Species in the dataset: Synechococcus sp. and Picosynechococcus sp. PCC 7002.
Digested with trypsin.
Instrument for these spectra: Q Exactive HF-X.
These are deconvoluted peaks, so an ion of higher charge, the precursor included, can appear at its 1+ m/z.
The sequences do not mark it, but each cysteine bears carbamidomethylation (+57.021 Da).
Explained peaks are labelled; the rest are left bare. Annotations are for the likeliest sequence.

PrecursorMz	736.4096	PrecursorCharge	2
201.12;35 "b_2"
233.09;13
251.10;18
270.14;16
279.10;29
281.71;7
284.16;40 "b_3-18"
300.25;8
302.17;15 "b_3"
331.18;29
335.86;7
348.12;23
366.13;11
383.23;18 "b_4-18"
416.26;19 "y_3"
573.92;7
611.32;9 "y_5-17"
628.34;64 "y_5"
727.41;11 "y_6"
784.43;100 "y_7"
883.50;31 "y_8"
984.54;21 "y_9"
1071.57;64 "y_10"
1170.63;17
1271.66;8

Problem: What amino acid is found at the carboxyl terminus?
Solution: R = arginine.

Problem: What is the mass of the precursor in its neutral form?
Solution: Subtract 1.00728 from the m/z and multiply the result by 2: 1470.805 Da.

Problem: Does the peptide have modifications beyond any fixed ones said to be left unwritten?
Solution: No, none.

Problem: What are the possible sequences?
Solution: SLTVSTVGVPDQIR (99%)

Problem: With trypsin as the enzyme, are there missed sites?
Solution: Zero missed sites.

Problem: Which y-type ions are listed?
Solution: y3, y5, y6, y7, y8, y9 and y10.

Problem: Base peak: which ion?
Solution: At m/z 784.43: y_7, corresponding to the last 7 residues (GVPDQIR), charge 1+.

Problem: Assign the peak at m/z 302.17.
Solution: m/z 302.17 represents b_3, namely the first 3 residues (SLT), charge 1+.